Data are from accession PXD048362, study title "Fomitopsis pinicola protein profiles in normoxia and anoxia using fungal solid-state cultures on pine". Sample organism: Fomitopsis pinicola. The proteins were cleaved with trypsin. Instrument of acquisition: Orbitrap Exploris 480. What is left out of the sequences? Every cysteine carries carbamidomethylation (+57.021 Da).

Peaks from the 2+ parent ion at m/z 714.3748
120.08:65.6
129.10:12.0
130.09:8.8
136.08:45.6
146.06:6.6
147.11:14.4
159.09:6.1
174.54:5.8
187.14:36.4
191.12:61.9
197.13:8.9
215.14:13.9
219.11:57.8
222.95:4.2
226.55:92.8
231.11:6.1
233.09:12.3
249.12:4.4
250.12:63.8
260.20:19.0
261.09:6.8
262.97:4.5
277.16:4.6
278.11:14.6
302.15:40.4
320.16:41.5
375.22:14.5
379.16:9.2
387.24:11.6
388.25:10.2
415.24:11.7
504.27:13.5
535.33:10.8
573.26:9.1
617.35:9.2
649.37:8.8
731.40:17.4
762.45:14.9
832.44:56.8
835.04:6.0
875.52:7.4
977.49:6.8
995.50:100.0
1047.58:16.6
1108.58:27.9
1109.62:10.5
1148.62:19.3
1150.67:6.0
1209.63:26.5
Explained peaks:
147.11	y1
260.20	y2
375.22	y3
504.27	y4
617.35	y5
731.40	y6
832.44	y7
995.50	y8
1108.58	y9
1209.63	y10
219.11	b2
320.16	b3
129.10	y1-H2O
130.09	y1-NH3
977.49	y8-H2O
302.15	b3-H2O
415.24	b4-H2O
191.12	a2
187.14	internal TL-CO
197.13	internal TL-H2O
215.14	internal TL
231.11	internal FT-H2O
249.12	internal FT
277.16	internal LY
120.08	Imm-F
136.08	Imm-Y
Ranked matches:
1) AFTLYTNLEDLK - 0.99
Molecular formula: C66H102N14O21
Mass error: +0.5 ppm
Explained intensity: 67%
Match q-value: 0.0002
Another precursor seems to contribute: NYTGDILNFGLAK, charge 2, m/z 713.37; its peaks: b2 278.11, b3 379.16, y4 388.25, y5 535.33, y6 649.37, y7 762.45, y10 1047.58